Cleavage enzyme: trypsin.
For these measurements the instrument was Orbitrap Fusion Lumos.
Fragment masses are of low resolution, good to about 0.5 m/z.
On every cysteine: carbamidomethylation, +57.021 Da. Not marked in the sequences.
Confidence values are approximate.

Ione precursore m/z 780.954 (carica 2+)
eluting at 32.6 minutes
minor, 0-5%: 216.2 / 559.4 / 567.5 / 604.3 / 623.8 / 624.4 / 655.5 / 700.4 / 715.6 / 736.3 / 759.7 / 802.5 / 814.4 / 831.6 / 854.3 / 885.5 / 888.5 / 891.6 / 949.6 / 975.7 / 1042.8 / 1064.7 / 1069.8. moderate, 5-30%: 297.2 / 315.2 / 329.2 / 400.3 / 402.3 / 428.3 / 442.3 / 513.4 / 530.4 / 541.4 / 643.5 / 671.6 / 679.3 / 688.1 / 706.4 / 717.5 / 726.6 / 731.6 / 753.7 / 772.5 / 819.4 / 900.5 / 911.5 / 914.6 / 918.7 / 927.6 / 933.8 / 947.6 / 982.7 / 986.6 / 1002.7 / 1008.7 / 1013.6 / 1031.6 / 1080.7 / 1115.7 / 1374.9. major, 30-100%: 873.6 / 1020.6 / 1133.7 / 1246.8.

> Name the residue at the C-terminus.
Lysine (K).

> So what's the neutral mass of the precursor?
M = (m/z − 1.00728) × 2 = 1559.893 Da.

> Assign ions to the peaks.
1020.6 y9, 1133.7 y10, 1246.8 y11, 873.6 y8, 315.2 b3 or y3, 428.3 b4, 731.6 y13++, 402.3 y4, 688.1 y12++, 643.5 y6, 297.2 b3-H2O or y3-H2O, 1002.7 y9-H2O, 918.7 b8, 541.4 b5, 530.4 y5, 1115.7 y10-H2O, 671.6 b6-NH3, 400.3 a4, 900.5 b8-H2O, 1013.6 b9-H2O, 1031.6 b9, 1374.9 y12, 567.5 y10++

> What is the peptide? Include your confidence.
* VSQLIFTELKSPAK: very high

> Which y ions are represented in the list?
y4, y5, y6, y8, y9, y10, y11, y12 and y13.